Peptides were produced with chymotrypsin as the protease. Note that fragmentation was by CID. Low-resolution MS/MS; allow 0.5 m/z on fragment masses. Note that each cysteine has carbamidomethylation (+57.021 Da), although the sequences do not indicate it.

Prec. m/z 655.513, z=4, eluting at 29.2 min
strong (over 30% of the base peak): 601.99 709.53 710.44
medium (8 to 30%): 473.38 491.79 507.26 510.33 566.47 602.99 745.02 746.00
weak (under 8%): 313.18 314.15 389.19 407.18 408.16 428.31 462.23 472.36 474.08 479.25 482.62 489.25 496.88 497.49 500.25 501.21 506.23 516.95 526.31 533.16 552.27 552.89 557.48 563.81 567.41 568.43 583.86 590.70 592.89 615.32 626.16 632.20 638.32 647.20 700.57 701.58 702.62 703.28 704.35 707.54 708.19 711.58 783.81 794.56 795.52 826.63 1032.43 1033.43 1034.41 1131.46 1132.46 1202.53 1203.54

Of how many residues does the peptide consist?
Length: 23 residues.

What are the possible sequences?
AAEDIDECQVAPGEAPTCDHHCH (99%)

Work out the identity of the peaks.
473.38 y12^3, 500.25 b5, 501.21 b5+i, 566.47 b10^2, 601.99 b11^2, 709.53 y12^2, 745.02 y13^2, 794.56 y14^2, 1032.43 b9, 1033.43 b9+i, 1131.46 b10, 1132.46 b10+i, 1202.53 b11, 1203.54 b11+i

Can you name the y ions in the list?
y12, y13 and y14.

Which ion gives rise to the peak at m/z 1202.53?
The signal at m/z 1202.53 is annotated b11: the first 11 residues (AAEDIDECQVA), charge 1+.